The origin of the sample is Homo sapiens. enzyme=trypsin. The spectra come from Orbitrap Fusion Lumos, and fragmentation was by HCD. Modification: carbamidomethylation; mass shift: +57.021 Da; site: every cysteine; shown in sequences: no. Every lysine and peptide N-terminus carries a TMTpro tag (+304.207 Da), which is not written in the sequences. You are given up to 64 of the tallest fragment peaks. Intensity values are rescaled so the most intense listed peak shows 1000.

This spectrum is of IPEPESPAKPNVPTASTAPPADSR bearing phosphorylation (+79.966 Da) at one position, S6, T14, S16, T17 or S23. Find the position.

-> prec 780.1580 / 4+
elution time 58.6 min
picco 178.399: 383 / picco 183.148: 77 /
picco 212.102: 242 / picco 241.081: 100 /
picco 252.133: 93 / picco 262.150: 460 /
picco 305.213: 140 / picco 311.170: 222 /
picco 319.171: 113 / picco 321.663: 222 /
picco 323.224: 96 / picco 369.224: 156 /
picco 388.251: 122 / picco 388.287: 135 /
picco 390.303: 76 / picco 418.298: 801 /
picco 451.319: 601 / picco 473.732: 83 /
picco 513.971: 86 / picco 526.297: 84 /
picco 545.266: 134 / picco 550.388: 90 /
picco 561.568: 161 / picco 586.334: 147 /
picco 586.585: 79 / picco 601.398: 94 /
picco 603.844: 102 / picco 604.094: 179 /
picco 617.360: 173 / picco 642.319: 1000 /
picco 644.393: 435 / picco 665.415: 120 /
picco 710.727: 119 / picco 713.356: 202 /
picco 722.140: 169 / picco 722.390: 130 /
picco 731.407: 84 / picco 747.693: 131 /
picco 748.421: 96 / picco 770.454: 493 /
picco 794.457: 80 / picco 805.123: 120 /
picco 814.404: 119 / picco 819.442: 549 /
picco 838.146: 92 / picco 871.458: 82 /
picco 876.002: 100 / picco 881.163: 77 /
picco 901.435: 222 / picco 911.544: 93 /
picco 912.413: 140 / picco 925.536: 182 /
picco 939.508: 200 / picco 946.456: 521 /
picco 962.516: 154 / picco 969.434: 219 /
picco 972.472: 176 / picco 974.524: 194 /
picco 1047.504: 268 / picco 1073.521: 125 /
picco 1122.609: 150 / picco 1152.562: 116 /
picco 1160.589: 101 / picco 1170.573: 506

b9++ at 819.442, b12++ at 974.524 and y12 at 1170.573 will fit S6 but will not fit T14. The assignment to S6 agrees with b9++ at 819.442, y9 at 901.435 and y12 at 1170.573, while the assignment to S16 does not. b9++ at 819.442, y9 at 901.435 and y12 at 1170.573 will fit S6 but will not fit T17. Site: S6. Peptide: IPEPES[Phospho]PAKPNVPTASTAPPADSR.

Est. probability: 0.99
Peak labels: 262.15 (y2); 545.27 (y5); 642.32 (y6); 321.66 (y6++); 713.36 (y7); 814.40 (y8); 901.44 (y9); 972.47 (y10); 1073.52 (y11); 1170.57 (y12); 418.30 (b1); 644.39 (b3); 819.44 (b9++); 974.52 (b12++); 1152.56 (y12-H2O); 939.51 (b6-H3PO4); 770.45 (b9-H3PO4++); 876.00 (b11-H3PO4++); 925.54 (b12-H3PO4++); 390.30 (a1); 212.10 (PN internal); 311.17 (PNV internal); 601.40 (PAK internal); 305.21 (tag ion)